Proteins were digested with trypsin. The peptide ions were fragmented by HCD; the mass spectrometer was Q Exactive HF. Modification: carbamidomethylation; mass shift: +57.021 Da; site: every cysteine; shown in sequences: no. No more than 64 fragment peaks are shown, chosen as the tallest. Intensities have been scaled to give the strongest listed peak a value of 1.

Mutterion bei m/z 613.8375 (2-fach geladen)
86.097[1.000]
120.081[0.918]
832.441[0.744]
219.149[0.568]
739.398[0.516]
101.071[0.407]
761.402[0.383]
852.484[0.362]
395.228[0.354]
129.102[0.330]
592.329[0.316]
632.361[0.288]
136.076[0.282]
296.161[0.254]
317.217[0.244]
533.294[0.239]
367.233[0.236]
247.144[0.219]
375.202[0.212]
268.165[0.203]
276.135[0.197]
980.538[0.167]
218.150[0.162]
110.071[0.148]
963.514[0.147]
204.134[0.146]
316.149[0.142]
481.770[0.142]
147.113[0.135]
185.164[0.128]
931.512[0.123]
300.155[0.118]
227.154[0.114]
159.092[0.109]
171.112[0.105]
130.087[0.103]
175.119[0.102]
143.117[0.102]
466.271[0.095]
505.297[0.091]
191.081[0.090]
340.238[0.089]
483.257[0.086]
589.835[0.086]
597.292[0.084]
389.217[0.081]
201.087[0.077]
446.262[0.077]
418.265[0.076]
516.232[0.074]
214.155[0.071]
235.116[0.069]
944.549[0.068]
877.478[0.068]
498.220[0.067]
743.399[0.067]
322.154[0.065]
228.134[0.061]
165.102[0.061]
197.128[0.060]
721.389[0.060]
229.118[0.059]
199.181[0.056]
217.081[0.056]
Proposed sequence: VFQLFSSTLGK [90%]
Bonds covered: 9 of 10
Peak labels: 86.097 = imm. L/I; 120.081 = imm. F; 219.149 = a2; 739.398 = y7; 101.071 = imm. Q; 852.484 = y8; 129.102 = y1-H2O; 592.329 = y6; 317.217 = y3; 247.144 = b2; 375.202 = b3; 276.135 = int FQ; 980.538 = y9; 963.514 = y9-NH3; 204.134 = y2; 481.770 = y9-H2O^2+; 147.113 = y1; 171.112 = int LG; 130.087 = y1-NH3; 143.117 = int LG-CO; 505.297 = y5; 389.217 = int FQL; 418.265 = y4; 721.389 = y7-H2O